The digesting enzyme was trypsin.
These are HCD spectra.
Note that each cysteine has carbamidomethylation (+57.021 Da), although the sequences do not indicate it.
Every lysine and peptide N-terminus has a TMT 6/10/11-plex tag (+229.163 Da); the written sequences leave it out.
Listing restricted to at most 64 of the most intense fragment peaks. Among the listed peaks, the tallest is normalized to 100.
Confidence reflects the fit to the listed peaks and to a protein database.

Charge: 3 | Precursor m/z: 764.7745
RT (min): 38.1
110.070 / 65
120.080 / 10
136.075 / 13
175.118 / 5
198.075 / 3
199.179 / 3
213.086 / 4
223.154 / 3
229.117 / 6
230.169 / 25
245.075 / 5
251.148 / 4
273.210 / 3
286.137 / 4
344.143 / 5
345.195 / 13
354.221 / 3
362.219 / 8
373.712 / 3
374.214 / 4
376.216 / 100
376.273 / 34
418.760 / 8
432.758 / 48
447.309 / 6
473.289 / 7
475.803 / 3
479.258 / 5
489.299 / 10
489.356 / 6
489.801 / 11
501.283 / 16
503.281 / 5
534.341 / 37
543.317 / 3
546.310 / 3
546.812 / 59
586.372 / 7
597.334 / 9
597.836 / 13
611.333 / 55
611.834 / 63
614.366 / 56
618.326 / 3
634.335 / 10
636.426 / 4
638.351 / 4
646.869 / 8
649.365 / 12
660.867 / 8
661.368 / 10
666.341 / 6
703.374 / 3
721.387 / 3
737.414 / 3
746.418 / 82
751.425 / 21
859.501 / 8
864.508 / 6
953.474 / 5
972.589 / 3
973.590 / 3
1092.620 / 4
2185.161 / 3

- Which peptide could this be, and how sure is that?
  N[Deamidated]GVIHLIDEVLIPDSAK (99%)

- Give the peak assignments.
  376.273 y(1); 447.309 y(2); 534.341 y(3); 649.365 y(4); 746.418 y(5); 373.712 y(5)^2; 859.501 y(6); 972.589 y(7); 345.195 b(1); 501.283 b(3); 614.366 b(4); 751.425 b(5); 376.216 b(5)^2; 864.508 b(6); 432.758 b(6)^2; 489.299 b(7)^2; 1092.620 b(8); 546.812 b(8)^2; 611.333 b(9)^2; 660.867 b(10)^2; 597.334 b(4)-17; 473.289 a(3); 586.372 a(4); 213.086 internal PD; 223.154 internal IH-28; 229.117 internal ID; 245.075 internal DE; 251.148 internal IH; 344.143 internal DEV; 479.258 internal HLID; 110.070 immonium H; 230.169 tag ion; 489.801 b(7)^2+i; 611.834 b(9)^2+i; 661.368 b(10)^2+i; 973.590 y(7)+i

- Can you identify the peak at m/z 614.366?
  The ion b(4) accounts for m/z 614.366: the first 4 residues (NGVI), charge 1+.

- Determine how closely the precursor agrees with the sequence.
  Theoretical m/z 764.7787; mass error -5.5 ppm.

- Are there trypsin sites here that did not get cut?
  The peptide contains none.